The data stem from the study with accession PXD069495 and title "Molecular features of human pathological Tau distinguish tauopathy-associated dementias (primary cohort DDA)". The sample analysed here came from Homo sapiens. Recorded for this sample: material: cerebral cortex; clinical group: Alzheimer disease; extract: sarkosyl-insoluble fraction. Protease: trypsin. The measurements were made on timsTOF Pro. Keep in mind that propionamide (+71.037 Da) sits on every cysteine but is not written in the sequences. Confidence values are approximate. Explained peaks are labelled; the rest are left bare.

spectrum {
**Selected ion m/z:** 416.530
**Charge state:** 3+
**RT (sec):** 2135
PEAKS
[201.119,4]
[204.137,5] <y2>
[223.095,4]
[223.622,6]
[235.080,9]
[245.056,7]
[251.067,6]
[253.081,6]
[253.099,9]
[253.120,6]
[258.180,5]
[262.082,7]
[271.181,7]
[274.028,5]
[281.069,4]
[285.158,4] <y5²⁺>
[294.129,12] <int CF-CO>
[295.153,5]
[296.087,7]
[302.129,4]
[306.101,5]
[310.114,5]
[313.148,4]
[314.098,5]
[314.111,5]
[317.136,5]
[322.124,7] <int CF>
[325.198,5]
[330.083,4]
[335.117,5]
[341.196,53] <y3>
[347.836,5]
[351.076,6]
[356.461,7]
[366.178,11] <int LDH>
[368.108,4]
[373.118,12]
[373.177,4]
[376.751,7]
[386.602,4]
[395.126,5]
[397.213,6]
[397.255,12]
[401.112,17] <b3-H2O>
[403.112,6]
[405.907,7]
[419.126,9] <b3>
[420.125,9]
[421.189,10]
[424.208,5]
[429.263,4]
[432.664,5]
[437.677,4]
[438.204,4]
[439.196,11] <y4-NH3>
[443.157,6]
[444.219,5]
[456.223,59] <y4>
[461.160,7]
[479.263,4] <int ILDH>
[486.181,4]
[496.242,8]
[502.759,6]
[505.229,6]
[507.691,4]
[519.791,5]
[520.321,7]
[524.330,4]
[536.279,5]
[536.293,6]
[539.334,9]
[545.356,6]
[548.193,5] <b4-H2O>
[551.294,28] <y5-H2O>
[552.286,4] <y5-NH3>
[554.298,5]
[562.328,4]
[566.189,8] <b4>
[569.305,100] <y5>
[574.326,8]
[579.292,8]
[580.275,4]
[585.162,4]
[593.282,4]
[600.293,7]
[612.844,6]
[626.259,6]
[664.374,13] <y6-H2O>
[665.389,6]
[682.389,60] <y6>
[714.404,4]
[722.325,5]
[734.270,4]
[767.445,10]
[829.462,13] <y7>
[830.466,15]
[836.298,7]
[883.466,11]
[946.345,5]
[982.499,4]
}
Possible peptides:
* EDCFILDHGK, 0.99
Modified residues: only the fixed ones
Monoisotopic mass: 1246.5652 Da
Bond coverage: 6 of 9
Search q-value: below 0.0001
Observed mass: 1246.568 Da
Cleavage: one end was not made by the enzyme
Order not fixed by the main ion series: E1-C3, G9-K10